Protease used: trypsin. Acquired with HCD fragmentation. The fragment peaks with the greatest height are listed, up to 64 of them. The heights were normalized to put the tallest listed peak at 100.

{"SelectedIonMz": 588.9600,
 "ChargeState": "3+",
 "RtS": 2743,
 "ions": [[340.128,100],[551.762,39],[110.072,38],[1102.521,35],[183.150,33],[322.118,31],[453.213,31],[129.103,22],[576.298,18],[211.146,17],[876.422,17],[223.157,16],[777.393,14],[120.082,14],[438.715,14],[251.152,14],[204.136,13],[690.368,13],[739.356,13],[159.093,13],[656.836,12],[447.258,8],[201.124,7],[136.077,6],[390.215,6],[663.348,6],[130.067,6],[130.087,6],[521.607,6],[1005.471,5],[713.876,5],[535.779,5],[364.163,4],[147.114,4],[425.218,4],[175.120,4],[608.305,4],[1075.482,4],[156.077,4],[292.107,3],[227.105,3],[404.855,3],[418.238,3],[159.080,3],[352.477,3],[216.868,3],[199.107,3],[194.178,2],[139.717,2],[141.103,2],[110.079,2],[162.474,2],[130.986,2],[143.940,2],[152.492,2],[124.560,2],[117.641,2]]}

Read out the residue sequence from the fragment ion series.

The neutral mass is 1763.858 Da for the 3+ precursor at m/z 588.9600.

y ions: C-terminus first, starting mass water plus a proton (19.018):
y1 147.114: +128.096 = K
y2 204.136: +57.022 = G
y3 390.215: +186.079 = W
y4 576.298: +186.083 = W
y5 739.356: +163.058 = Y
y6 876.422: +137.066 = H
y7 1005.471: +129.049 = a mass that would fit E
y8 1102.521: +97.050 = P
Delta mass, final y ion to intact peptide (MH+): 662.34 = a stretch of undetermined residues

b ions: N-terminus first, starting mass one proton (1.007):
b 340.128: +339.121 = a stretch of undetermined residues
b 453.213: +113.085 = L/I
b 663.348: +210.135 = a gap that could be L/I + P

Result: (339.121 Da)L(210.135 Da)P(129.049 Da)HYWWGK, incomplete where a mass is shown. L = Leu or Ile.

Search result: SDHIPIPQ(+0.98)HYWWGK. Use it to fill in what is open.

SDH weighs 339.118, for the gap of 339.121.
PI weighs 210.137, for the gap of 210.135.
Q(+0.98) weighs 129.043, for the gap of 129.049.
The whole peptide comes to 1763.842 Da, against 1763.858 measured.

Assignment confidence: 99%
Explained peaks:
147.11  y1+
204.14  y2+
390.22  y3+
576.30  y4+
739.36  y5+
876.42  y6+
438.72  y6++
1005.47  y7+
1102.52  y8+
551.76  y8++
608.31  y9++
656.84  y10++
521.61  y12+++
340.13  b3+
453.21  b4+
663.35  b6+
129.10  y1-H2O+
130.09  y1-NH3+
322.12  b3-H2O+
425.22  a4+
183.15  internal IP-CO
199.11  internal PQ(+0.98)-CO
211.15  internal IP
223.16  internal HI-CO
227.11  internal PQ(+0.98)
251.15  internal HI
364.16  internal PQ(+0.98)H
110.07  imm(H)
136.08  imm(Y)
159.09  imm(W)